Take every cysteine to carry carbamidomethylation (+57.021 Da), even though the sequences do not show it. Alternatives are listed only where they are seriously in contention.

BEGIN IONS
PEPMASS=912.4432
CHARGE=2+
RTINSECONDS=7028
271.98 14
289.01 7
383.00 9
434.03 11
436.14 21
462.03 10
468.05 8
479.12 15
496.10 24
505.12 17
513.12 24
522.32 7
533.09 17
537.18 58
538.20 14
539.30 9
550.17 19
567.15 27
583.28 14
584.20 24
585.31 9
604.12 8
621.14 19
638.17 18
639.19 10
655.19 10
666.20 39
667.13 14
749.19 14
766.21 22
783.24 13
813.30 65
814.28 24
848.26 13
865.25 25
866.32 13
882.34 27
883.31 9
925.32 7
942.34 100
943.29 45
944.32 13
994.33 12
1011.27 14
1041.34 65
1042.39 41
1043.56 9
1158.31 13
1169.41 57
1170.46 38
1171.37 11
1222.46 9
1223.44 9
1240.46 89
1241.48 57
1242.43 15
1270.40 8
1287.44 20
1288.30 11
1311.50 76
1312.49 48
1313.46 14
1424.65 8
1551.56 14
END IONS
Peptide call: NGNNLAAQVEFETFNR
Posterior probability: 99%
PTMs: none; Chemical formula: C78H118N24O27; Monoisotopic mass: 1822.8598 Da; Mass error: +6.6 ppm; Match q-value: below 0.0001; Species: Escherichia coli; Neutral mass: 1822.872 Da; Residues whose order the peaks leave open: N1-N4, N15-R16
Peak identities:
ion	m/z
y(2)+	289.01
y(3)+	436.14
y(4)+	537.18
y(5)+	666.20
y(6)+	813.30
y(7)+	942.34
y(8)+	1041.34
y(9)+	1169.41
y(10)+	1240.46
y(11)+	1311.50
y(12)+	1424.65
b(5)+	513.12
b(6)+	584.20
b(7)+	655.19
b(8)+	783.24
b(9)+	882.34
b(10)+	1011.27
b(11)+	1158.31
b(12)+	1287.44
y(2)-NH3+	271.98
y(7)-NH3+	925.32
y(10)-H2O+	1222.46
y(10)-NH3+	1223.44
b(4)-NH3+	383.00
b(5)-NH3+	496.10
b(6)-NH3+	567.15
b(7)-NH3+	638.17
b(8)-NH3+	766.21
b(9)-NH3+	865.25
b(10)-NH3+	994.33
b(12)-NH3+	1270.40
y(4)+ isotope	538.20
y(5)+ isotope	667.13
y(6)+ isotope	814.28
b(9)-NH3+ isotope	866.32
b(9)+ isotope	883.31
y(7)+ isotope	943.29
y(8)+ isotope	1042.39
y(9)+ isotope	1170.46
y(10)+ isotope	1241.48
b(12)+ isotope	1288.30
y(11)+ isotope	1312.49

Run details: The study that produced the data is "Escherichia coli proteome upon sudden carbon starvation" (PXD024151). The sample originates from Escherichia coli. The proteins had been digested by trypsin. The spectra come from LTQ Orbitrap Elite, and fragmentation was by CID. Fragment tolerance: 0.5 m/z.